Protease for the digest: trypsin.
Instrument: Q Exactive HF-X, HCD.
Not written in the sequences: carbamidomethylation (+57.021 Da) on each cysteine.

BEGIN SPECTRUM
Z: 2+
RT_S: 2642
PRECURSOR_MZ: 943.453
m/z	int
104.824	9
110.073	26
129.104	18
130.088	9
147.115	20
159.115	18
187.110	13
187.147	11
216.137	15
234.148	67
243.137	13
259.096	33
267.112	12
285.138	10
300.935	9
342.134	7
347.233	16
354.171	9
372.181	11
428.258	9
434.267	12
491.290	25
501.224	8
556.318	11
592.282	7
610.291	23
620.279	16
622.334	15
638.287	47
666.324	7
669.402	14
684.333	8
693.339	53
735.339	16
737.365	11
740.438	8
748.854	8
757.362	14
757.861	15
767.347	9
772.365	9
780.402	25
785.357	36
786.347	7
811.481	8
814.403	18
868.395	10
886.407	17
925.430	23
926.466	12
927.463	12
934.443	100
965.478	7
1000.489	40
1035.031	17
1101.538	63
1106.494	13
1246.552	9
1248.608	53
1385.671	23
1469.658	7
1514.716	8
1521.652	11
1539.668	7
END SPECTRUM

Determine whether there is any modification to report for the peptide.
No, none.

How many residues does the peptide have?
The peptide has 17 residues.

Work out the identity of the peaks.
934.443 = parent-H2O++, 234.148 = y2, 1101.538 = y11, 1248.608 = y12, 693.339 = y13++, 638.287 = b5, 1000.489 = y10, 785.357 = b6, 259.096 = b2, 110.073 = imm(H), 780.402 = y8, 491.290 = y5, 1385.671 = y13, 610.291 = a5, 147.115 = y1, 129.104 = y1-H2O, 814.403 = y15++, 886.407 = b7, 620.279 = b5-H2O, 347.233 = y3, 757.861 = y14++, 622.334 = y6, 216.137 = y2-H2O, 757.362 = a6, 1106.494 = b9, 243.137 = EI internal, 434.267 = y4, 267.112 = EH internal, 372.181 = b3, 1521.652 = b14-H2O, 285.138 = HF internal, 868.395 = b7-H2O, 767.347 = b6-H2O, 130.088 = y1-NH3, 1246.552 = b11-H2O, 354.171 = b3-H2O, 684.333 = y13-H2O++, 748.854 = y14-H2O++, 501.224 = b4, 1514.716 = y14, 1539.668 = b14

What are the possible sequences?
* EEIEHFTGYGTMGSISK (prob. 99%)

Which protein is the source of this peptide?
ATP-dependent Clp protease ATP-binding subunit ClpC (CKN69_07435, A0A2R7ZQK6, Carnobacterium divergens), residues 61 to 77 (shared; other genes: 1).

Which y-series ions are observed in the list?
y1, y2, y3, y4, y5, y6, y8, y10, y11, y12, y13, y14 and y15.

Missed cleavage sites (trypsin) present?
The peptide contains none.